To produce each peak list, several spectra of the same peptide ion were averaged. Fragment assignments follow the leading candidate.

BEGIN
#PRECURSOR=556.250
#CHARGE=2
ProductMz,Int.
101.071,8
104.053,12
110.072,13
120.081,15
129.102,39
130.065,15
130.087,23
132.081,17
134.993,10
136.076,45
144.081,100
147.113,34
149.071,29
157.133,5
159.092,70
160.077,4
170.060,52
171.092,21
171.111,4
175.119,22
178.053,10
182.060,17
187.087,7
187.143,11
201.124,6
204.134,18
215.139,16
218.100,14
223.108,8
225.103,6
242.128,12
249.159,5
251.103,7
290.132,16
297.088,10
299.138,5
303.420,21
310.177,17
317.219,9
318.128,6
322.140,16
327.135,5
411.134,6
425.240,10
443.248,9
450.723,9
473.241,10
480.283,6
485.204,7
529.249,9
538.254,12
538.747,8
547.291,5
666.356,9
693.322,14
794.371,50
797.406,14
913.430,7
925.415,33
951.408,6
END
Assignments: 147.113 -> y1, 310.177 -> y2, 473.241 -> y3, 693.322 -> y5, 794.371 -> y6, 925.415 -> y7, 318.128 -> b2, 129.102 -> y1-H2O, 130.087 -> y1-NH3, 290.132 -> a2, 322.140 -> internal-TGY, 485.204 -> internal-TGYY, 104.053 -> M immonium, 136.076 -> Y immonium, 159.092 -> W immonium
Candidate sequences: {"WMTGYYYK": 0.99}
Formula: C55H70N10O13S | Explained intensity: 39% | Bond coverage: 6 of 7 | From protein: Cellulose synthase operon protein C (bcsC, P37650) | Residues: 983-990 | Protein's organism: Escherichia coli

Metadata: This one is from Escherichia coli. The method of fragmentation was HCD.